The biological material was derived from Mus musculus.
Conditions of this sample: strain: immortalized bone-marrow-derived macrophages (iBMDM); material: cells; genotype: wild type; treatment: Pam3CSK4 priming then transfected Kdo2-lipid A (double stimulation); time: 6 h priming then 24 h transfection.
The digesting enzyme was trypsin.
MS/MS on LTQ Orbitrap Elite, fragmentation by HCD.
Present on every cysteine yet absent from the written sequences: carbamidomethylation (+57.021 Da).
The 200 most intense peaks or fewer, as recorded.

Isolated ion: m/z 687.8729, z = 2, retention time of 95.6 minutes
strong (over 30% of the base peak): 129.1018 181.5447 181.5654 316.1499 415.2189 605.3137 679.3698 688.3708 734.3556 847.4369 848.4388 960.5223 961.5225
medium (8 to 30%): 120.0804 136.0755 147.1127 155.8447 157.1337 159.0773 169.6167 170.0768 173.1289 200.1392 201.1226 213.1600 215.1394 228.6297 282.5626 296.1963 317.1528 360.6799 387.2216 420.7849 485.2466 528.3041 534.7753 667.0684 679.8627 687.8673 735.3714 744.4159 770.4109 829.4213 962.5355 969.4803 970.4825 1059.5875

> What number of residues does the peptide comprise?
Residue count: 12.

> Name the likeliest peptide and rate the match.
SDLVLLESEIEK
Posterior probability: 99%

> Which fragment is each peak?
y1-H2O (129.10); y1 (147.11); int LV (213.16); b3 (316.15); b3+i (317.15); a4 (387.22); b4 (415.22); b5 (528.30); y5 (605.31); parent^2 (687.87); y6 (734.36); y7-H2O (829.42); y7 (847.44); y7+i (848.44); y8 (960.52); y8+i (961.52); y9 (1059.59)

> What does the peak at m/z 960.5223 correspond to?
The ion y8 gives the peak at m/z 960.5223; it corresponds to the last 8 residues (LLESEIEK), charge 1+.

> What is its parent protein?
Schlafen family member 2 (Slfn2, Q9Z0I6), residues 286 to 297 (not unique: other genes encoding it, 4).

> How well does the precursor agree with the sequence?
The error is +1.7 ppm relative to the theoretical m/z of 687.8718.